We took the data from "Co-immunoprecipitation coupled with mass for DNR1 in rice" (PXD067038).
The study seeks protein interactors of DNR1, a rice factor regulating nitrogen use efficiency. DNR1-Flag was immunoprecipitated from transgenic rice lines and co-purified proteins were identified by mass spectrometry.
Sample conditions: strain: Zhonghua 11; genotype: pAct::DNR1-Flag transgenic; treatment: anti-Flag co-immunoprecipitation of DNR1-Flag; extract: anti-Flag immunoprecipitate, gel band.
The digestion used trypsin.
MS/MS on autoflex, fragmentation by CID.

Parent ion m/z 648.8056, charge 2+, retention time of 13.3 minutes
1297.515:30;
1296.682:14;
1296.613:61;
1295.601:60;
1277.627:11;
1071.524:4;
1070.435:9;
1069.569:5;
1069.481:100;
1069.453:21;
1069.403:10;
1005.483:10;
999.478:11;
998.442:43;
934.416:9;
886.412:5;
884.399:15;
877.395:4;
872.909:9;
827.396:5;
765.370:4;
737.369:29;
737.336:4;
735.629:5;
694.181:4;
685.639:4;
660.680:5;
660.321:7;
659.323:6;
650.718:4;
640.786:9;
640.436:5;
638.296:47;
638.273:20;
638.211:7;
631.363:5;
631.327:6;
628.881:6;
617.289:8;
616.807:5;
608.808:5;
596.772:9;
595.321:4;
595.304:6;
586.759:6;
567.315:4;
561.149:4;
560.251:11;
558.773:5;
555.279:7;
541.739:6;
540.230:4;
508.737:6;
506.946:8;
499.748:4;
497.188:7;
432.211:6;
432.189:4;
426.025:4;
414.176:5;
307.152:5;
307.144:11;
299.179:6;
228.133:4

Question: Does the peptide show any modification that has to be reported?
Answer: Yes. The peptide carries the following: oxidation on M5 and carbamidomethylation on C10.

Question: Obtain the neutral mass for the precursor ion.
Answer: 1295.597 Da, i.e. (m/z − 1.00728) × 2.

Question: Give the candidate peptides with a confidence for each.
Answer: NIANM(ox)VPAYC(cam)K
Match confidence: confident

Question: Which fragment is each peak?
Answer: 1069.48 is y9; 1296.61 is parent; 638.30 is y5; 998.44 is y8; 737.37 is y6; 884.40 is y7; 307.14 is y2; 560.25 is b5; 1005.48 is y9-CH4SO; 631.33 is a6; 659.32 is b6; 616.81 is parent-CH4SO²⁺; 827.40 is b8; 432.19 is internal-ANM(ox)V; 228.13 is b2; 595.32 is b6-CH4SO

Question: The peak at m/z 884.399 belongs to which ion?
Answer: m/z 884.399 = y7; the last 7 residues (MVPAYCK), charge 1+.

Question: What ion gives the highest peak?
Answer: The ion y9 accounts for m/z 1069.481: the last 9 residues (ANMVPAYCK), charge 1+.